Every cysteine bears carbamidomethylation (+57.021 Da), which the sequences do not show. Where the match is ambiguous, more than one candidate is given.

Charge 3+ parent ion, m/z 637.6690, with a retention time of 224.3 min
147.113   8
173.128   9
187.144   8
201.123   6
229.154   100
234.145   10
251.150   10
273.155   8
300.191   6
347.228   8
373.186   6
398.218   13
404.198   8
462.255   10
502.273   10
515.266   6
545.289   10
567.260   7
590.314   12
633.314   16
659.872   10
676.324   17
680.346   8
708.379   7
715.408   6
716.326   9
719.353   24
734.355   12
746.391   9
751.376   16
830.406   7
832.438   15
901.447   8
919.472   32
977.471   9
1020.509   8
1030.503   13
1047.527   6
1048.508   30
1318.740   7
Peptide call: [+43.0058]-TKMYLALQSLEQDLSK
Confidence: 0.99
Calculated monoisotopic mass: 1909.9819 Da | Mass error: +1.7 ppm | Intensity explained: 42% | Backbone bonds with an ion: 14 of 15 | Protein: Mediator of RNA polymerase II transcription subunit 1 (MED1, Q15648) | Location: 171-186 | Precursor neutral mass: 1909.985 Da | Residues whose order the peaks leave open: T1-K2
Annotated peaks:
147.113   8 [y(1)]
173.128   9 [internal-SL-CO]
187.144   8 [unassigned]
201.123   6 [internal-SL]
229.154   100 [unassigned]
234.145   10 [y(2)]
251.150   10 [unassigned]
273.155   8 [b(2)]
300.191   6 [unassigned]
347.228   8 [y(3)]
373.186   6 [unassigned]
398.218   13 [unassigned]
404.198   8 [b(3)]
462.255   10 [y(4)]
502.273   10 [unassigned]
515.266   6 [y(9)-H2O(2+)]
545.289   10 [unassigned]
567.260   7 [b(4)]
590.314   12 [y(5)]
633.314   16 [unassigned]
659.872   10 [unassigned]
676.324   17 [unassigned]
680.346   8 [b(5)]
708.379   7 [unassigned]
715.408   6 [unassigned]
716.326   9 [unassigned]
719.353   24 [y(6)]
734.355   12 [b(6)-NH3]
746.391   9 [unassigned]
751.376   16 [b(6)]
830.406   7 [unassigned]
832.438   15 [y(7)]
901.447   8 [unassigned]
919.472   32 [y(8)]
977.471   9 [unassigned]
1020.509   8 [unassigned]
1030.503   13 [y(9)-NH3]
1047.527   6 [y(9)]
1048.508   30 [unassigned]
1318.740   7 [unassigned]

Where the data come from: Sample species: Homo sapiens. Sample conditions: strain: LoVo. The peptides come from proteins digested with trypsin. These are HCD spectra.